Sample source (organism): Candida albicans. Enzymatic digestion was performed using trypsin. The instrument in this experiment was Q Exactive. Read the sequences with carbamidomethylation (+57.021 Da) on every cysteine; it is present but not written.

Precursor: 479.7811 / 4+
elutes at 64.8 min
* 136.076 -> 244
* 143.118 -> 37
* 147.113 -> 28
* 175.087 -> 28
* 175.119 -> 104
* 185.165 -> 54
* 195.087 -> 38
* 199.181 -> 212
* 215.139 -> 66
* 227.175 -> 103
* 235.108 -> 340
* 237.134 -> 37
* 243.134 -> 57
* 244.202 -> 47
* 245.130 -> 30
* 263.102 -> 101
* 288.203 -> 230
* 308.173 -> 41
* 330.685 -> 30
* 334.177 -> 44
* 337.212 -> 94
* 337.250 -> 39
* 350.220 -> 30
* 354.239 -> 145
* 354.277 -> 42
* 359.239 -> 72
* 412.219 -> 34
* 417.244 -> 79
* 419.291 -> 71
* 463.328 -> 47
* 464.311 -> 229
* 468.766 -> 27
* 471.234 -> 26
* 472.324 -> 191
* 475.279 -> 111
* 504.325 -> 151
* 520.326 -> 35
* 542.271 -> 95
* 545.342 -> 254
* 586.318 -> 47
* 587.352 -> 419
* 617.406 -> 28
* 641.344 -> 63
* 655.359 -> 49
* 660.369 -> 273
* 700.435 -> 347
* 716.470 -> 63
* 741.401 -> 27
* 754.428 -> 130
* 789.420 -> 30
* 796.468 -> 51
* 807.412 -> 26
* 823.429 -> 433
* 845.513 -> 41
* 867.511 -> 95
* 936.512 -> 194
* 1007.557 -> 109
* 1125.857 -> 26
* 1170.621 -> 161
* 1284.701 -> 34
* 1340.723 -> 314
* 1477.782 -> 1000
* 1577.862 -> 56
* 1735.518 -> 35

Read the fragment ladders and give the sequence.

Charge 4+ and m/z 479.7811 put the neutral mass of the precursor at 1915.095 Da.

In the y series, reading runs from the C-terminus and begins at water plus a proton (19.018):
y1 175.119: +156.101 = R
y2 288.203: +113.084 = L/I
y3 417.244: +129.041 = E
y4 545.342: +128.098 = K
y5 660.369: +115.027 = D
y6 823.429: +163.060 = Y
y7 936.512: +113.083 = L/I
y8 1007.557: +71.045 = A
y9 1170.621: +163.064 = Y
y11 1340.723: +170.102 = a gap, perhaps A + V, or G + L/I
y12 1477.782: +137.059 = H
Gap between the last y ion and the whole peptide (MH+): 438.32 = unidentified residues

From these steps alone: <438.32>H<170.102>YALYDKELR. Read L as L or I.

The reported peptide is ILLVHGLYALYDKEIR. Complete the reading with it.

438.32 = ILLV (calculated 438.321)
170.102 = GL (calculated 170.106)
Its calculated mass is 1915.093 Da, and the precursor gives 1915.095.

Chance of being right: 0.99
What each peak is: immonium Y at 136.076, y1 at 175.119, int. HG at 195.087, a2 at 199.181, int. EI-CO at 215.139, b2 at 227.175, int. YA at 235.108, int. VH at 237.134, int. EI at 243.134, y2 at 288.203, int. HGL at 308.173, y5^2 at 330.685, int. GLY at 334.177, int. LVH at 350.220, y6^2 at 412.219, y3 at 417.244, y7^2 at 468.766, int. HGLY at 471.234, precursor-H2O^4 at 475.279, y4 at 545.342, y5 at 660.369, y6 at 823.429, y7 at 936.512, y8 at 1007.557, y9 at 1170.621, y11 at 1340.723, y12 at 1477.782